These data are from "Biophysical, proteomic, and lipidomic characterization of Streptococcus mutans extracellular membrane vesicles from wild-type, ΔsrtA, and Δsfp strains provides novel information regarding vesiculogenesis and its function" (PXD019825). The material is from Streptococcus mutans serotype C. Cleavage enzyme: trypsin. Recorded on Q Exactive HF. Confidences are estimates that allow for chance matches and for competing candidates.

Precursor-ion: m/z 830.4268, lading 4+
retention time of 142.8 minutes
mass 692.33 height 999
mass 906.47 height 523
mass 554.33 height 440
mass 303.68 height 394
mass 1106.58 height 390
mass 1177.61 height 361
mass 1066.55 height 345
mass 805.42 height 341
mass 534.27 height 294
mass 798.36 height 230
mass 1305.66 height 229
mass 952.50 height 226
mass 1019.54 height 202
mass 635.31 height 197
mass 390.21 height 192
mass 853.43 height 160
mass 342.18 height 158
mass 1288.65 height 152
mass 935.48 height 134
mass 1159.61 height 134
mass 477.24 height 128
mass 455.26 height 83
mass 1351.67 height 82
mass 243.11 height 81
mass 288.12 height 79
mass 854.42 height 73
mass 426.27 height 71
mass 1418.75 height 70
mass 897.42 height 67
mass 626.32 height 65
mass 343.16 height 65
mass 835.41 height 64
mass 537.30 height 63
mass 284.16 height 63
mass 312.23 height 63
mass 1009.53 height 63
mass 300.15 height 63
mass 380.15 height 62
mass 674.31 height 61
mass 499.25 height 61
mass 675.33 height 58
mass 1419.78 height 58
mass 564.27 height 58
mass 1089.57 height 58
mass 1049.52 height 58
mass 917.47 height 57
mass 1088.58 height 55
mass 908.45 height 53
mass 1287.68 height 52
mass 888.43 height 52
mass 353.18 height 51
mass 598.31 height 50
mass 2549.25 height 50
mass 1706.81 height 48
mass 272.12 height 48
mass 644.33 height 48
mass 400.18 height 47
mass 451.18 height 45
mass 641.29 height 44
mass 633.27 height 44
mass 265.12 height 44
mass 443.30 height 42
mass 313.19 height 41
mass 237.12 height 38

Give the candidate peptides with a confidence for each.
VLVNQPDSVGGIGDVYTDALQASLTLGTGSWGK (almost certain, 99%)

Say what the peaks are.
y7 692.33
y9 906.47
b5 554.33
y11 1106.58
y12 1177.61
b11 1066.55
y8 805.42
y5 534.27
y13 1305.66
b9 952.50
y10 1019.54
y6 635.31
y3 390.21
b8 853.43
int VNQ 342.18
y13-NH3 1288.65
b9-NH3 935.48
y12-H2O 1159.61
y4 477.24
int LVNQ 455.26
b14 1351.67
int NQ 243.11
int TDA 288.12
b4 426.27
y14 1418.75
int GIGD 343.16
b5-NH3 537.30
b3 312.23
b10 1009.53
int DAL 300.15
int YTD 380.15
y7-H2O 674.31
y11-NH3 1089.57
b11-NH3 1049.52
y11-H2O 1088.58
y13-H2O 1287.68
int GDV 272.12
y13-H2O^2 644.33
int YTDA 451.18
int YT 265.12
int ALQ 313.19
int YT-CO 237.12

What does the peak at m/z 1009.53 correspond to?
m/z 1009.53 is identified as b10, representing the first 10 residues (VLVNQPDSVG), charge 1+.